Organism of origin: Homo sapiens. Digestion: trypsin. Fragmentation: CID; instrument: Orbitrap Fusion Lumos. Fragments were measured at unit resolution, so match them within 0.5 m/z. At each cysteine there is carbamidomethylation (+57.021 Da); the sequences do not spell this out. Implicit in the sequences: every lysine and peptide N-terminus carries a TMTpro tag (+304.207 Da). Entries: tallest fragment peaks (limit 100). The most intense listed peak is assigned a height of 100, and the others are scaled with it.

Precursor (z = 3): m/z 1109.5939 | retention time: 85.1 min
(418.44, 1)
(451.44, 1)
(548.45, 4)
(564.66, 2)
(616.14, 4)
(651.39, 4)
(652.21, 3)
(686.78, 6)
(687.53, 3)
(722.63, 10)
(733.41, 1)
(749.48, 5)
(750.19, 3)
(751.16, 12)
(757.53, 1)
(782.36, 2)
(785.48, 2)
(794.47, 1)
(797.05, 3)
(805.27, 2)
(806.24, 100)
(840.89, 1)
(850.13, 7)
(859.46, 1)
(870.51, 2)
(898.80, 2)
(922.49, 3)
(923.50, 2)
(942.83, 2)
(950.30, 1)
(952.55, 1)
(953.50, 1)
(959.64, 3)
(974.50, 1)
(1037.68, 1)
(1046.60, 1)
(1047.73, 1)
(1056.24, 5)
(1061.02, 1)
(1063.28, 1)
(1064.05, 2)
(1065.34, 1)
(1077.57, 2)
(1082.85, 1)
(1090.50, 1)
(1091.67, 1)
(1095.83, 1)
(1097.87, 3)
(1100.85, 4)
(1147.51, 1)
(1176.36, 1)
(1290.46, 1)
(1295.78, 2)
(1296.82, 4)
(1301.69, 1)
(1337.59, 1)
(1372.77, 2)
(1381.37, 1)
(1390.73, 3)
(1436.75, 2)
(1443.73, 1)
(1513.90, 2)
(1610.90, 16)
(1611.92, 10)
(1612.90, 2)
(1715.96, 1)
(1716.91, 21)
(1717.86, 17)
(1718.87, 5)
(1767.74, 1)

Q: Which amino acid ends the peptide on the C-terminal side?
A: K (lysine).

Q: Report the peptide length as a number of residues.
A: 29 amino acid residues.

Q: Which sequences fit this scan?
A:
* LLSMPGAQGAAAAGSEPPPATTSPEGQPK (high)

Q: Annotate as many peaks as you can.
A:
ion	m/z
y2	548.45
b13^2	722.63
b4	749.48
b14^2	751.16
y13^2	806.24
b16-18^2	850.13
y6	959.64
y13	1610.90
y13 13C	1611.92
b16	1716.91
b16 13C	1717.86